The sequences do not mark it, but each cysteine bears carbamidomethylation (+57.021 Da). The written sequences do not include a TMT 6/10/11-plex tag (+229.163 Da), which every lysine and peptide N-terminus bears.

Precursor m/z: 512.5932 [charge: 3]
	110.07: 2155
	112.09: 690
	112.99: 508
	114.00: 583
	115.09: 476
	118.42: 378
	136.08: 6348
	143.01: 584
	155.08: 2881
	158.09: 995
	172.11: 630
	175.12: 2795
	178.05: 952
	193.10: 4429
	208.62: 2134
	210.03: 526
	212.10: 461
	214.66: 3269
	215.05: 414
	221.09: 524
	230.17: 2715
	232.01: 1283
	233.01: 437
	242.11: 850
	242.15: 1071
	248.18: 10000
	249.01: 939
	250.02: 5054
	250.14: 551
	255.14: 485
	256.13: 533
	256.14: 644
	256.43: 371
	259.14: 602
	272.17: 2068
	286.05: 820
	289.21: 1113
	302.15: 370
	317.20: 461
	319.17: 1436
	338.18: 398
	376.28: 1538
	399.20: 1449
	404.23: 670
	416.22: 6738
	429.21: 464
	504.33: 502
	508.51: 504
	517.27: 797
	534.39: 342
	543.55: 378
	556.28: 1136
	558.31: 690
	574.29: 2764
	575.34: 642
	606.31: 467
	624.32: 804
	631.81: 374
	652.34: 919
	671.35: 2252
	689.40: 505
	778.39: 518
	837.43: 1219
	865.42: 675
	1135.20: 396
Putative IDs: {"GYSSPGSPGTPGSR": 0.99}
Mods: only the fixed ones
Calculated mass: 1534.7579 Da
Mass error: -0.1 ppm
Bonds covered: 8 of 13
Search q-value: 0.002
Taxon: Homo sapiens
Precursor neutral mass: 1534.758 Da
Peptide ends: one end was not made by the enzyme
Residues the ladder does not order: G1-S4, P5-G6, G12-S13
Fragment ions:
112.09 imm(R-17)
136.08 imm(Y)
158.09 y1-17
175.12 y1
208.62 y4(2+)
230.17 whole tag
242.11 internal SPG
250.14 y5-18(2+)
256.13 internal PGT
259.14 y5(2+)
302.15 y3-17
319.17 y3
399.20 y4-17
416.22 y4
517.27 y5
556.28 y6-18
574.29 y6
606.31 b4-18
624.32 b4
671.35 y7
778.39 b6
837.43 a7
865.42 b7

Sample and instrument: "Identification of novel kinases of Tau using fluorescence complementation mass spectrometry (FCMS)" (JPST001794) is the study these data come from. This one is from Homo sapiens. Sample details: treatment: in vitro phosphorylation by ZAP70. Digest: trypsin.